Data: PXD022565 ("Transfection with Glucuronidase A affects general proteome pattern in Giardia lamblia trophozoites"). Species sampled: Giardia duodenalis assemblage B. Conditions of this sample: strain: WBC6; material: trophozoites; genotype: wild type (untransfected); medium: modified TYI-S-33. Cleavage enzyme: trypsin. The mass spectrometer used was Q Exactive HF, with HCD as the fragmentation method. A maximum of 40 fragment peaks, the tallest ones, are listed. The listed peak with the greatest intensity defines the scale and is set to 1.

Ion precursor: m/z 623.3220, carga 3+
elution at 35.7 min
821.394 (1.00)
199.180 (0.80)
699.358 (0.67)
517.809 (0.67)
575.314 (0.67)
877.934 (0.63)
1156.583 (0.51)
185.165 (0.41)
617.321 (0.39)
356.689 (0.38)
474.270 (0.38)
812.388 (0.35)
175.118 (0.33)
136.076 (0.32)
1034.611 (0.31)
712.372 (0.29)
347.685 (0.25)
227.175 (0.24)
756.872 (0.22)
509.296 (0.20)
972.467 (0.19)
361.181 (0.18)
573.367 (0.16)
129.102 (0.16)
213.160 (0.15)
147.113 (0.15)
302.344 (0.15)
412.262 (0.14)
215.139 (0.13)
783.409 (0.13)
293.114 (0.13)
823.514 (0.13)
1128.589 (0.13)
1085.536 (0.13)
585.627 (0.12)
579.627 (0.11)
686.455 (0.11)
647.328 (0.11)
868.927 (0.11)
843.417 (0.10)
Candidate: LLEDTRDELAHTLGER, probability 0.99
Chemical formula: C78H130N24O29 | Intensity explained: 72% | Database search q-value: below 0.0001 | Observed mass: 1866.944 Da | Order not fixed by the main ion series: T5-D7, G14-E15
Fragment assignments: 175.118 [y1+]; 199.180 [a2+]; 215.139 [int(TL)]; 227.175 [b2+]; 347.685 [y6-H2O++]; 356.689 [y6++]; 361.181 [y3+]; 474.270 [y4+]; 575.314 [y5+]; 585.627 [y15+++]; 617.321 [precursor-H2O+++]; 647.328 [b11++]; 699.358 [y12++]; 712.372 [y6+]; 756.872 [y13++]; 783.409 [y7+]; 812.388 [y14-H2O++]; 821.394 [y14++]; 843.417 [b7+]; 868.927 [y15-H2O++]; 877.934 [y15++]; 972.467 [b8+]; 1085.536 [b9+]; 1128.589 [a10+]; 1156.583 [b10+]